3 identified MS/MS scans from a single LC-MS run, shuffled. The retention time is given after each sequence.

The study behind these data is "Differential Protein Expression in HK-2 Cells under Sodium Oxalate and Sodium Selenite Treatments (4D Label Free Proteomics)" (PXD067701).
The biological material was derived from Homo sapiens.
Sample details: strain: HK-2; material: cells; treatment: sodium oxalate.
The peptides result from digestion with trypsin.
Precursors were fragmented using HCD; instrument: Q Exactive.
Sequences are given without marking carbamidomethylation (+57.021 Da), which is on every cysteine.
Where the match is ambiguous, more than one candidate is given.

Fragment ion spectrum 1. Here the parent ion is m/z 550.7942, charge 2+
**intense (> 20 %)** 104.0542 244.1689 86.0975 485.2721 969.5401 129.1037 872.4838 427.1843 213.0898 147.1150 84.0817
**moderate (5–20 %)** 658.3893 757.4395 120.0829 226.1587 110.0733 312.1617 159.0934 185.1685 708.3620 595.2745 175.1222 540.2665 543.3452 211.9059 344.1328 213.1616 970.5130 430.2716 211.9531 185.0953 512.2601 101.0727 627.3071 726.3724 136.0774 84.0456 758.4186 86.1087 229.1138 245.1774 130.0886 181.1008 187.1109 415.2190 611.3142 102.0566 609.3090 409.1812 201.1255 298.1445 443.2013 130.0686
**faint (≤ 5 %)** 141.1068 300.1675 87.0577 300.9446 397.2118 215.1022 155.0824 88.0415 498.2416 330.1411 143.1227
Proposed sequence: MPDVDISVPK
Match confidence: secure, 99%
Other candidates: none found
Marked peaks: {"y1+": 147.1150, "y2+": 244.1689, "y4+": 430.2716, "y6+": 658.3893, "y8+": 872.4838, "y9+": 969.5401, "y9++": 485.2721, "b3+": 344.1328, "b4+": 443.2013, "y1-H2O+": 129.1037, "y1-NH3+": 130.0886, "y2-H2O+": 226.1587, "int PD-CO": 185.0953, "int SV": 187.1109, "int IS": 201.1255, "int PD": 213.0898, "int PDV": 312.1617, "int PDVDIS": 627.3071, "K-NH3 immonium": 84.0817, "L/I immonium": 86.0975, "D immonium": 88.0415, "M immonium": 104.0542}
Elution time: 48.8 minutes

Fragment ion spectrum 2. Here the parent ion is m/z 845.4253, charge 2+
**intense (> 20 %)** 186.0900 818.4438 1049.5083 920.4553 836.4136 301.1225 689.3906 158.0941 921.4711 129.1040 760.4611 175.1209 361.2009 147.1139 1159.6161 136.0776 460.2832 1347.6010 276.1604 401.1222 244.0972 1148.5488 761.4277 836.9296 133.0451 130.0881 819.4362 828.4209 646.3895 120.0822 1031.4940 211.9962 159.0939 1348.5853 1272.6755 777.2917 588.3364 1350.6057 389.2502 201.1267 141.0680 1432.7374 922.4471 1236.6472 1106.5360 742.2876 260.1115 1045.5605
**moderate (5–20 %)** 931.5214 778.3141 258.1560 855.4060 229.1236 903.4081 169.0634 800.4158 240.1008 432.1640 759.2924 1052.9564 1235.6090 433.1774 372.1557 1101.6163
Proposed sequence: QECLNNIGDASSLIR
Match confidence: secure, 99%
Other candidates: none found
Marked peaks: {"y1+": 175.1209, "y6+": 646.3895, "y7+": 761.4277, "y8+": 818.4438, "y9+": 931.5214, "y10+": 1045.5605, "y11+": 1159.6161, "y12+": 1272.6755, "y13+": 1432.7374, "y1-NH3+": 158.0941, "y8-H2O+": 800.4158, "b2-H2O+": 240.1008, "b3-NH3+": 401.1222, "b6-NH3+": 742.2876, "precursor-H2O++": 836.4136, "int GDA": 244.0972, "C(cam) immonium": 133.0451}
Elution time: 54.7 minutes

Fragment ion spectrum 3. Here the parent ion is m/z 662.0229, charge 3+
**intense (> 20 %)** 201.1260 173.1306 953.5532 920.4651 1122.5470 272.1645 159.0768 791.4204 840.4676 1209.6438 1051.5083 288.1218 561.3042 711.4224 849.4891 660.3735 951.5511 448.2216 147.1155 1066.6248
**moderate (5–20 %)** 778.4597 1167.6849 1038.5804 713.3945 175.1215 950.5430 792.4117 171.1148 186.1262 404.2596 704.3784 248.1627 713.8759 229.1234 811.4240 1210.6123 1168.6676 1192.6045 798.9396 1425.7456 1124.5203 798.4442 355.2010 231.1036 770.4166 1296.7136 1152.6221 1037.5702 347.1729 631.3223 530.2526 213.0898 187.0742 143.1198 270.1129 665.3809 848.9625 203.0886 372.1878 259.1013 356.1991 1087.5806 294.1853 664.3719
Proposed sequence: TGETGIEETILEGHLGVTK
Match confidence: secure, 99%
Other candidates: none found
Marked peaks: {"y1+": 147.1155, "y2+": 248.1627, "y4+": 404.2596, "y7+": 711.4224, "y8+": 840.4676, "y9+": 953.5532, "y10+": 1066.6248, "y11+": 1167.6849, "y12+": 1296.7136, "y13+": 1425.7456, "y13++": 713.3945, "y15++": 798.4442, "y16++": 848.9625, "b2+": 159.0768, "b3+": 288.1218, "y13-H2O++": 704.3784, "b3-H2O+": 270.1129, "int TGI": 272.1645, "y15++ M+1": 798.9396}
Elution time: 70.9 minutes